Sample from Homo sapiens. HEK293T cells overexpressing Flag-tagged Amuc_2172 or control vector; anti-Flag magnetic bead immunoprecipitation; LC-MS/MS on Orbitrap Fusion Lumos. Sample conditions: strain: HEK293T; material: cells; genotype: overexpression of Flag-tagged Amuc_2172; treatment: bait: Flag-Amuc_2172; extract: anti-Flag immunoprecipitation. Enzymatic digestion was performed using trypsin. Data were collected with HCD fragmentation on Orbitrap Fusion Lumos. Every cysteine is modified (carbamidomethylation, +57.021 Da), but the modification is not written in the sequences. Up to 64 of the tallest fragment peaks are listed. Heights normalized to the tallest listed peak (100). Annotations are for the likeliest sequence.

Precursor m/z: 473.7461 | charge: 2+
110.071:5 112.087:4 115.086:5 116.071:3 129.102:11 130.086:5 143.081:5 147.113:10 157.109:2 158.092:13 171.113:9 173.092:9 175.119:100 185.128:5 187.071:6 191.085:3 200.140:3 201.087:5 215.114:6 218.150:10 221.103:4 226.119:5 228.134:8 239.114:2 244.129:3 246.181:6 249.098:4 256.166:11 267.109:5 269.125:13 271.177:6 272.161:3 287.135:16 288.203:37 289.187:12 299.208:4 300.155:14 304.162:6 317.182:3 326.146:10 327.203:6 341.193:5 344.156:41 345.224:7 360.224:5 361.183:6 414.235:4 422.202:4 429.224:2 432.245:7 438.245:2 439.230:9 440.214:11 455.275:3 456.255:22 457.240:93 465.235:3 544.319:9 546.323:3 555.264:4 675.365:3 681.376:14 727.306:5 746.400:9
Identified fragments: 147.113 = y1, 246.181 = y2, 546.323 = y5, 675.365 = y6, 746.400 = y7, 201.087 = b2, 129.102 = y1-H2O, 130.086 = y1-NH3, 429.224 = y8-H2O++, 173.092 = a2, 244.129 = a3, 465.235 = prec-NH3++
Interpretation: AEAEKDGVK 90%
PTMs: none
Chemical formula: C39H67N11O16
Calculated mass: 945.4767 Da
Precursor mass error: +1.0 ppm
Share of listed intensity explained: 10%
Bond coverage: 5 of 8
Source protein: Ubiquitin-conjugating enzyme E2 R2 (UBE2R2, Q712K3)
Protein positions: 174-182
Species: Homo sapiens
Stretches of unproven order: A1-E2, K5-G7